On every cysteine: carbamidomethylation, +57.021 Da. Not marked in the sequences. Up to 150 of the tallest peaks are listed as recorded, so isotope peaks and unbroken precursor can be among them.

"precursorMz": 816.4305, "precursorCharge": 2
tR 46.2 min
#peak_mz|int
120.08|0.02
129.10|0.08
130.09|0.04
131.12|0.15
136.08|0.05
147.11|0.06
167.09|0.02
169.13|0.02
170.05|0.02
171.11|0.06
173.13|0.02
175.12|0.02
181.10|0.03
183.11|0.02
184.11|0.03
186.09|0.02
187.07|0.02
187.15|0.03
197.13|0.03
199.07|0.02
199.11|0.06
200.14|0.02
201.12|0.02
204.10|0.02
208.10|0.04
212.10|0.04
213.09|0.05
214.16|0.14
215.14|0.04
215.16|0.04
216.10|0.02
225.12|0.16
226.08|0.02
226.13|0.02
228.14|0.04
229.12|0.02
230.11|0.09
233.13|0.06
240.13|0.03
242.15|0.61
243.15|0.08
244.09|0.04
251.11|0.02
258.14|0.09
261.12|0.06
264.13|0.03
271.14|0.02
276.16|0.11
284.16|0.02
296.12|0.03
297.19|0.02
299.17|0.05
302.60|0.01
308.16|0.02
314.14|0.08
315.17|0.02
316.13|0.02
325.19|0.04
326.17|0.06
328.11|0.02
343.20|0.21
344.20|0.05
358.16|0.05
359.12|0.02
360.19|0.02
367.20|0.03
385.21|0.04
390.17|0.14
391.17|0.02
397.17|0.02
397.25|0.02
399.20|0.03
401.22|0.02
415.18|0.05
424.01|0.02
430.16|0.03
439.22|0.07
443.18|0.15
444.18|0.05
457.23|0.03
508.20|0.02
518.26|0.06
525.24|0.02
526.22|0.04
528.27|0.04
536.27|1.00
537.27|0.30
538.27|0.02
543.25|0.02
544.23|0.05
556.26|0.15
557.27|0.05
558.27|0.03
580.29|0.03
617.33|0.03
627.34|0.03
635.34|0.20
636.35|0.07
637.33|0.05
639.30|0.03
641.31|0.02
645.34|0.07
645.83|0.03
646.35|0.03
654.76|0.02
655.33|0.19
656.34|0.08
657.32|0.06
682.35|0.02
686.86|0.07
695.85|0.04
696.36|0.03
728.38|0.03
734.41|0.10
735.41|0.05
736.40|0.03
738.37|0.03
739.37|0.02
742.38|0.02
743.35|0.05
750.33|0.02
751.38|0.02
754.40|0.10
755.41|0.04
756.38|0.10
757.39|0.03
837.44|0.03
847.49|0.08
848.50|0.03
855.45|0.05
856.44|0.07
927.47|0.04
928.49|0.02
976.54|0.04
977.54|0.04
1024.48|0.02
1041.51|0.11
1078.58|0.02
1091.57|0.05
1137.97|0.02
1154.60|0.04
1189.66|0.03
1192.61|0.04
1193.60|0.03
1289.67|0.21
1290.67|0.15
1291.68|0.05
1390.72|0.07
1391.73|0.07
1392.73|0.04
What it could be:
1) IQTPTDEIVVPYEK | 99%
PTMs: none | Chemical formula: C74H118N16O25 | Calculated monoisotopic mass: 1630.8454 Da | Precursor mass error: +0.6 ppm | Cleavages seen: 12 of 13
Fragment annotation: {"129.10": "y1-H2O", "130.09": "y1-NH3", "136.08": "immonium Y", "147.11": "y1", "169.13": "internal-VP-CO", "171.11": "internal-TP-CO", "181.10": "internal-TP-H2O", "197.13": "internal-VP", "199.11": "internal-TP", "212.10": "internal-QT-H2O", "214.16": "a2", "215.16": "a2 M+1", "225.12": "b2-NH3", "226.13": "b2-NH3 M+1", "230.11": "internal-QT", "233.13": "internal-PY-CO", "242.15": "b2", "243.15": "b2 M+1", "258.14": "y2-H2O", "261.12": "internal-PY", "276.16": "y2", "296.12": "internal-PTD-H2O", "314.14": "internal-PTD", "325.19": "b3-H2O", "326.17": "b3-NH3", "343.20": "b3", "344.20": "b3 M+1", "358.16": "internal-DEI", "360.19": "internal-VPY", "390.17": "internal-PYE", "415.18": "internal-TPTD", "439.22": "y3", "443.18": "internal-PTDE", "444.18": "internal-PTDE M+1", "457.23": "internal-DEIV", "518.26": "y4-H2O", "536.27": "y4", "537.27": "y4 M+1", "556.26": "internal-PTDEI", "557.27": "internal-PTDEI M+1", "558.27": "internal-PTDEI M+2", "617.33": "y5-H2O", "635.34": "y5", "636.35": "y5 M+1", "639.30": "b6-NH3", "645.34": "y11++", "645.83": "y11++ M+1", "655.33": "internal-PTDEIV", "656.34": "internal-PTDEIV M+1", "686.86": "y12-H2O++", "695.85": "y12++", "696.36": "y12++ M+1", "734.41": "y6", "735.41": "y6 M+1", "751.38": "y13-NH3++", "847.49": "y7", "848.50": "y7 M+1", "976.54": "y8", "977.54": "y8 M+1", "1078.58": "b10-H2O", "1091.57": "y9", "1192.61": "y10", "1289.67": "y11", "1290.67": "y11 M+1", "1291.68": "y11 M+2", "1390.72": "y12", "1391.73": "y12 M+1", "1392.73": "y12 M+2"}

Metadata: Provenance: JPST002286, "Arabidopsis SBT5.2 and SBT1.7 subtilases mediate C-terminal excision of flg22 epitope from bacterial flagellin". Apoplastic fluid or o-chlorophenol-extracted culture medium proteins (or gel pieces) reduced with TCEP, alkylated, Lys-C/trypsin digested, C18 desalted; flagellin digests extracted without trypsin. Nano-LC C18, Q Exactive DDA, HCD top10. The sample: organism: Arabidopsis thaliana; strain: Columbia; material: submerged culture medium; genotype: wild type; medium: B5 liquid medium with 1% sucrose; extract: Lys-C/trypsin digest. Cleavage enzyme: trypsin. Run on Q Exactive, fragmented with HCD.